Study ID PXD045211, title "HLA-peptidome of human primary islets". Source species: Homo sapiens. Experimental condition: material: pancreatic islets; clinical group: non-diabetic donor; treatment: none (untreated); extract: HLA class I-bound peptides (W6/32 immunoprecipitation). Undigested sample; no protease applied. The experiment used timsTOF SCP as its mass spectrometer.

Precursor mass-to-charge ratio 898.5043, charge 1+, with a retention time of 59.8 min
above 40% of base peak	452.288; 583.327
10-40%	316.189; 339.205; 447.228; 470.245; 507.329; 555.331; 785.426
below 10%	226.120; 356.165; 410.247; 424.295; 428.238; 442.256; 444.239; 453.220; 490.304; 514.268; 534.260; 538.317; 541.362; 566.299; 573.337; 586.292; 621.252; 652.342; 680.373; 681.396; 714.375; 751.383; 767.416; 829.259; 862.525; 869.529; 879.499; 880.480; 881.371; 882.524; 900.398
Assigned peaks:
316.189	y3 +PSI
447.228	y4 +M
785.426	y7 +PQI
339.205	b3 +IPQ
452.288	b4 +I
583.327	b5 +M
680.373	b6 +P
767.416	b7 +S
566.299	b5-NH3
424.295	a4
555.331	a5
226.120	PQ internal
470.245	PQIM internal
Proposed peptide: IPQIMPSI (99%)
Mass error: -2.6 ppm | Explained intensity: 77% | Taxon: Homo sapiens | Neutral mass: 897.497 Da